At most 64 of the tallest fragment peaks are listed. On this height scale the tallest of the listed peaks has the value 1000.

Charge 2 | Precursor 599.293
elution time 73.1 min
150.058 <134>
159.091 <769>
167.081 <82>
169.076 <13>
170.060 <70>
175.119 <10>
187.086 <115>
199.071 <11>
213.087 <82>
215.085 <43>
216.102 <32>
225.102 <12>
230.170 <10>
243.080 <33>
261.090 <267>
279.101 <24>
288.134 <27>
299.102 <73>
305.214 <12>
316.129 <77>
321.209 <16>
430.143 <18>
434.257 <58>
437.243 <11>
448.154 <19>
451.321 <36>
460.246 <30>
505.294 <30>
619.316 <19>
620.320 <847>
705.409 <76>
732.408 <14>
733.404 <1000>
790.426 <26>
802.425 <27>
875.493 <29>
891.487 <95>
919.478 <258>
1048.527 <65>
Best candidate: (tmtpro)-EADIWEM
Estimated probability: 0.99
Chemical formula: C47[13C]7H81N9[15N]2O17S | Monoisotopic mass: 1196.5708 Da | Explained intensity: 82% | Backbone bonds with an ion: 6 of 6 | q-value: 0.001 | Protein match: Melanoma-associated antigen E1 (Magee1, Q6PCZ4) | Organism: Mus musculus | Measured neutral mass: 1196.571 Da | Specificity: one end was not made by the enzyme | Order not shown by the fragments: none
Fragment ions:
150.058: y1
159.091: W immonium
261.090: y2-H2O
279.101: y2
288.134: internal WE-CO
305.214: whole tag
316.129: internal WE
434.257: b1
505.294: b2
620.320: b3
705.409: a4
733.404: b4
891.487: a5
919.478: b5
1048.527: b6

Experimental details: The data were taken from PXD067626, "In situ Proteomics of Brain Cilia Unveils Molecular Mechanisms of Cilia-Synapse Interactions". Species of origin: Mus musculus. Recorded for this sample: extract: streptavidin-enriched biotinylated proteins; fraction: fraction 1. For digestion, trypsin was used. Dissociation method: HCD.